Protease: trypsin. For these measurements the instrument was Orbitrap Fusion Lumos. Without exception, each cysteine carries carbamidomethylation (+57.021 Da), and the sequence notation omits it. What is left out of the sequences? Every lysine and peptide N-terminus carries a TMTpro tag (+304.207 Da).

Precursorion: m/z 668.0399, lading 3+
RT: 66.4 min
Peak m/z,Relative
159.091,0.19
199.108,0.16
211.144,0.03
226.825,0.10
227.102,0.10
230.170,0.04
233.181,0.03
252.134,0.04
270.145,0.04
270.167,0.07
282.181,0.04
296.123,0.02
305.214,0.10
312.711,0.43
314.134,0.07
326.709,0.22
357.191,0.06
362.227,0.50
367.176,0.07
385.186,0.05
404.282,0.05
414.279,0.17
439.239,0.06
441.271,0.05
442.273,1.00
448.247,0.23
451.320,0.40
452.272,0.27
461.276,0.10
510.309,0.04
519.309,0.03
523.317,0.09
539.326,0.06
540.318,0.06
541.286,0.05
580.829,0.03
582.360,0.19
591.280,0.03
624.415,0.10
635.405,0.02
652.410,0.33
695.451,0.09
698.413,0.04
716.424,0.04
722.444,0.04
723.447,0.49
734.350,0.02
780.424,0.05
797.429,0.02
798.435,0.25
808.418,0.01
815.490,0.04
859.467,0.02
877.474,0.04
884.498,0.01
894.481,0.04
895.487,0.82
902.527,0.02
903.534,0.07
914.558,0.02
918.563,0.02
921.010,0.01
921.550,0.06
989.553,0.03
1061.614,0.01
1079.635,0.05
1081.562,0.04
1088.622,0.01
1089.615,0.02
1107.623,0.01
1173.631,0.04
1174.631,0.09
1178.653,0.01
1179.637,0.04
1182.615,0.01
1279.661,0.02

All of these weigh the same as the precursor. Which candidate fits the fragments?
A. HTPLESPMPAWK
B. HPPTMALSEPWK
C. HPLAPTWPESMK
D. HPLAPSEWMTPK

C
Matched ions (b and y): 2 for A, 4 for B, 19 for C and 10 for D.

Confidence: almost certain
Identified fragments:
159.091,imm W
199.108,internal-PT
211.144,internal-PL
227.102,internal-PE
252.134,internal-APT-H2O
270.145,internal-APT
270.167,b2++
282.181,internal-PLA
296.123,internal-PES-H2O
305.214,tag ion
314.134,internal-PES
326.709,b3++
362.227,b4++
367.176,internal-PTW-H2O
385.186,internal-PTW
414.279,a1
439.239,y5-H2O++
442.273,b1
448.247,y5++
451.320,y1
452.272,b6-H2O++
461.276,b6++
539.326,b2
541.286,y6++
582.360,y2
624.415,a3
652.410,b3
695.451,a4
723.447,b4
780.424,y4-H2O
798.435,y4
877.474,y5-H2O
895.487,y5
903.534,b6-H2O
921.550,b6
1079.635,a7
1081.562,y6
1089.615,b7-H2O
1107.623,b7
1182.615,y7
1279.661,y8